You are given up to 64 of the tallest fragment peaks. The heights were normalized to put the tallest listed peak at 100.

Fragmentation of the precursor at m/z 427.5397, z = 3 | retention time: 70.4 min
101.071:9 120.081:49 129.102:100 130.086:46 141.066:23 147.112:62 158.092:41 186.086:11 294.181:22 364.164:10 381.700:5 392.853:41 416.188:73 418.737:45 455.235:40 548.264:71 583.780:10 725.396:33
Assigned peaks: 147.11 y1, 364.16 y3, 381.70 y6(2+), 455.24 y7(2+), 548.26 y9(2+), 583.78 y10(2+), 186.09 b2, 129.10 y1-H2O, 130.09 y1-NH3, 158.09 a2, 120.08 Imm-F
Proposed peptide: NAGEFRELGC[Carbamidomethyl]K (0.99)
PTMs: carbamidomethylation on C10
Elemental formula: C53H85N17O18S
Precursor error: -0.5 ppm
Explained intensity: 64%
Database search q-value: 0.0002
From protein: Thymidylate synthase (thyA, Q88CN9)
Species: Pseudomonas putida
Measured neutral mass: 1279.597 Da
Residues the ladder does not order: G3-E4, R6-L8, G9-C10

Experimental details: The sample material stems from Pseudomonas putida KT2440. Sample details: strain: PaW85 (KT2440 isogenic); material: whole cells; genotype: truA deletion; medium: M9 glucose + casamino acids; time: mid-log phase. Digestion was done with trypsin. Instrument used: LTQ Orbitrap XL.